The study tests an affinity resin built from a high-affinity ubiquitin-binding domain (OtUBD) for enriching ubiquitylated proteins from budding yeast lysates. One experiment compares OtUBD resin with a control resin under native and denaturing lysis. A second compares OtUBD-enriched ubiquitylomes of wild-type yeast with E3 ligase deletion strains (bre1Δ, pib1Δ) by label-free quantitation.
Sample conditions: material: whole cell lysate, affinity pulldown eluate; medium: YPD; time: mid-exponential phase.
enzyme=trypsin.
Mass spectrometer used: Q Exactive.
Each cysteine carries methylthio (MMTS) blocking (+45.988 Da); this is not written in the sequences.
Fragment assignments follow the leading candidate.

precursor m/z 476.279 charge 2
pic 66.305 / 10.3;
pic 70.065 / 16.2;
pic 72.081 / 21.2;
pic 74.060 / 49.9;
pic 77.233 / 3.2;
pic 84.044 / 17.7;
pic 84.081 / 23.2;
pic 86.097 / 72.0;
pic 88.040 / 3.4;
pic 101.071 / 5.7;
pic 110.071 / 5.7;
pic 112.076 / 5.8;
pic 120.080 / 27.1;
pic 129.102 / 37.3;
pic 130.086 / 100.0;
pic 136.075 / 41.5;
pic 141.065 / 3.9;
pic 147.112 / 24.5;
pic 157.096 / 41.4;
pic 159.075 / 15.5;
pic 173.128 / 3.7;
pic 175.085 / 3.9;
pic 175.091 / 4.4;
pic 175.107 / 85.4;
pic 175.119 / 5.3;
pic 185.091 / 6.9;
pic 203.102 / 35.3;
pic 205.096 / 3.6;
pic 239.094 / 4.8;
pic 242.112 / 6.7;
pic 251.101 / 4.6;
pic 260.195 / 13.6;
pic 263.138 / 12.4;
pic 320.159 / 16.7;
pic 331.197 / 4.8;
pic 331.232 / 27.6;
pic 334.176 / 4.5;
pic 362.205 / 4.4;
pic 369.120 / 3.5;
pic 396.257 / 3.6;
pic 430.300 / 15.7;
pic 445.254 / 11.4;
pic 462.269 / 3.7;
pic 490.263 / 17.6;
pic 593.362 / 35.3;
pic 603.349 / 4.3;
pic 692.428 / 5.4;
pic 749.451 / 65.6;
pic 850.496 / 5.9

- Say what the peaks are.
  130.086 y1-17; 175.107 a2; 86.097 immonium L/I; 749.451 y7; 74.060 a1; 136.075 immonium Y; 157.096 GV internal; 129.102 y1-18; 593.362 y5; 203.102 b2; 331.232 y3; 147.112 y1; 84.081 immonium K-17; 72.081 immonium V; 320.159 GVY internal; 430.300 y4; 159.075 TG internal; 260.195 y2; 263.138 VY internal; 185.091 b2-18; 242.112 b3-18; 850.496 y8; 692.428 y6; 334.176 YVA internal; 362.205 VYV internal; 141.065 TG-18 internal

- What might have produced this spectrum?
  {"TTGVYVALK": "99%"}